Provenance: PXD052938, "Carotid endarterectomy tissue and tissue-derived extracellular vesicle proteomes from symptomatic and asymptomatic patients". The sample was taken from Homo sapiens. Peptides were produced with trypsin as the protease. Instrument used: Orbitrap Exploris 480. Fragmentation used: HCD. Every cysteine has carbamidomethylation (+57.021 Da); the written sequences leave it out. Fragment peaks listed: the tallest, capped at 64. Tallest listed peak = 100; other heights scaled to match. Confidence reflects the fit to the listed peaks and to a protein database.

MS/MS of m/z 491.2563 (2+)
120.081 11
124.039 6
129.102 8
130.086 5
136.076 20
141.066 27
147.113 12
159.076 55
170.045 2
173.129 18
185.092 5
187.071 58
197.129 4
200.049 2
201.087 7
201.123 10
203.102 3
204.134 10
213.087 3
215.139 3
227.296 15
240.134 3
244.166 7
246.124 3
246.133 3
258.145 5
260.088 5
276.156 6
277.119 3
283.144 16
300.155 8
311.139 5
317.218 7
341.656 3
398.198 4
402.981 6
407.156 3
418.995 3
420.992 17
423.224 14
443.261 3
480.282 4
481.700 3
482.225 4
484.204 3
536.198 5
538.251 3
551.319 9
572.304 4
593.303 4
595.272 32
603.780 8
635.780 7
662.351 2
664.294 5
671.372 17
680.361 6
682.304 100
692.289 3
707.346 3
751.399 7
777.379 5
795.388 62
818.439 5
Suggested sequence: YFVEAQPK (0.90)
Modifications: none
Chemical formula: C47H68N10O13
Mass error: +1.3 ppm
Explained intensity: 16%
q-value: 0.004
From protein: Serum amyloid P-component (APCS, P02743)
Organism: Homo sapiens
Measured neutral mass: 980.498 Da
Termini: one end was not made by the enzyme
Residues whose order the peaks leave open: A5-Q6
Fragment matches: 120.081 [imm(F)], 129.102 [y1-H2O], 130.086 [y1-NH3], 136.076 [imm(Y)], 147.113 [y1], 244.166 [y2], 283.144 [a2], 311.139 [b2], 443.261 [y4], 572.304 [y5], 671.372 [y6], 818.439 [y7]